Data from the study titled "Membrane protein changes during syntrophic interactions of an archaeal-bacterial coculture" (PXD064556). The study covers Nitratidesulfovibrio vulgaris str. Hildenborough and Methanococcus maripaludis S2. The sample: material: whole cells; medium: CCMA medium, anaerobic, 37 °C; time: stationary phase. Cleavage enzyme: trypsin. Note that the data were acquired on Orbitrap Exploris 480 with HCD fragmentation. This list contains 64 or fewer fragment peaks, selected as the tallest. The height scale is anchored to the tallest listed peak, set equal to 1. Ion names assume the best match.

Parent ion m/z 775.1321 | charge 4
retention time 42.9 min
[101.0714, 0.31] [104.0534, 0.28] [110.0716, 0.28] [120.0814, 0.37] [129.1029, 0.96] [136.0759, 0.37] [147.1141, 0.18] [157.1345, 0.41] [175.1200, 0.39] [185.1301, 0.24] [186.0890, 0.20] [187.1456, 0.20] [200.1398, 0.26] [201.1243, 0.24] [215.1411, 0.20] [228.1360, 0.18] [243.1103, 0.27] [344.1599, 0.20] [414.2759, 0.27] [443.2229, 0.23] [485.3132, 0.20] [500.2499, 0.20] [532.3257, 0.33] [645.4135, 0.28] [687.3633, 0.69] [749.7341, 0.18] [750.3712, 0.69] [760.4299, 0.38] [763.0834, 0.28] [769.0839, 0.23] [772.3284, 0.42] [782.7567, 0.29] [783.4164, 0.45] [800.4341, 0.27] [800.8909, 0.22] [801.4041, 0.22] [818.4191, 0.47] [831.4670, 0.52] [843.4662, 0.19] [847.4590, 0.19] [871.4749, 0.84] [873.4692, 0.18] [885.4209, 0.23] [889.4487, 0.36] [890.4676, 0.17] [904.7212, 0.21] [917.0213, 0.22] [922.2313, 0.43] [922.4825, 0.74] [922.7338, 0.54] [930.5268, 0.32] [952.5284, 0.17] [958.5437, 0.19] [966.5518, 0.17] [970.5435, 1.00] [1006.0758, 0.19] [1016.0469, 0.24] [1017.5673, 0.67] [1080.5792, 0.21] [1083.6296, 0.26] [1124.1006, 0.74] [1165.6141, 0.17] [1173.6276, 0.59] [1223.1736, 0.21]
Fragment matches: 101.0714 [imm Q] | 104.0534 [imm M] | 129.1029 [y1-H2O] | 147.1141 [y1] | 201.1243 [a2] | 414.2759 [y4] | 485.3132 [y5] | 500.2499 [y10-H2O²⁺] | 687.3633 [y7] | 750.3712 [y16²⁺] | 772.3284 [b7] | 800.8909 [y17²⁺] | 818.4191 [y8] | 885.4209 [b8] | 889.4487 [y9]
Proposed peptide: LDDEAEVLIDAAEITPGEGAAQAMSDAPAVK, 0.90
Molecular formula: C131H213N33O51S
Calculated monoisotopic mass: 3096.4809 Da
Precursor error: +5.9 ppm
Cleavages seen: 10 of 30
Protein match: Amphi-Trp domain-containing protein (DVU_3217, Q726D6)
Protein positions: 100-130
Organism: Nitratidesulfovibrio vulgaris
Residues whose order the peaks leave open: L1-V7, I9-I14, P16-Q22, S25-D26, P28-V30
Probable second peptide in the scan: KAMLQDIAVLTGGQVVSEDMGIKLENISVADLGTAKR, charge 5, m/z 775.02; its peaks: 175.1200 [y1] | 200.1398 [b2] | 532.3257 [y5] | 645.4135 [y6] | 800.4341 [b7] | 871.4749 [b8] | 970.5435 [b9] | 1083.6296 [b10]